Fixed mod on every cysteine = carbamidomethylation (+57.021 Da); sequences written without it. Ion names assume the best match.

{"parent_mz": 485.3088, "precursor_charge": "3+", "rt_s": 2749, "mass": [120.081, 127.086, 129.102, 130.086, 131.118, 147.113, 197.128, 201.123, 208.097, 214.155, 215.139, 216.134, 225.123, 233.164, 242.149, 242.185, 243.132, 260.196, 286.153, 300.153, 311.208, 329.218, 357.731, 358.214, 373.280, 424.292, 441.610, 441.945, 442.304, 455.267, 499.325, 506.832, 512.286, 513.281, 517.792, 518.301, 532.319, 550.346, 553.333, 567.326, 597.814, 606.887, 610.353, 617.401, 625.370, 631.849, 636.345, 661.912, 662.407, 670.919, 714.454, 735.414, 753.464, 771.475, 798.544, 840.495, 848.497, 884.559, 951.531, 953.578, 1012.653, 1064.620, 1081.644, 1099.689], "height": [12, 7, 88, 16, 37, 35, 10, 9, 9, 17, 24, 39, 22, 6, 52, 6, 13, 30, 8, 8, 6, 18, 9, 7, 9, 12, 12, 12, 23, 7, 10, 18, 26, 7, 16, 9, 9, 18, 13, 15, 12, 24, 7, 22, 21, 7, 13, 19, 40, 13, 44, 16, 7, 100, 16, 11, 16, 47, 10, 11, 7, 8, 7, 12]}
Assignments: 147.113 y_1 | 260.196 y_2 | 373.280 y_3 | 617.401 y_5 | 714.454 y_6 | 357.731 y_6^2 | 771.475 y_7 | 884.559 y_8 | 1012.653 y_9 | 506.832 y_9^2 | 1099.689 y_10 | 550.346 y_10^2 | 606.887 y_11^2 | 670.919 y_12^2 | 242.149 b_2 | 1081.644 b_10 | 129.102 y_1-18 | 130.086 y_1-17 | 242.185 y_2-18 | 661.912 y_12-18^2 | 662.407 y_12-17^2 | 225.123 b_2-17 | 553.333 b_5-17 | 1064.620 b_10-17 | 532.319 b_10-18^2 | 214.155 a_2 | 201.123 int LS | 216.134 int SK | 311.208 int LSK-18 | 329.218 int LSK | 358.214 int PFI | 442.304 int LSKI | 455.267 int PPFI | 120.081 imm(F)
Hits:
* IQLSKIGPPFIIK [secure]
Share of listed intensity explained: 68% | Bond coverage: 11 of 12 | Measured neutral mass: 1452.905 Da | Residues whose order the peaks leave open: P9-F10

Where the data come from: Experimental condition: run type: standard. Tandem mass spectra were obtained by HCD. Sample: chemically synthesised peptides.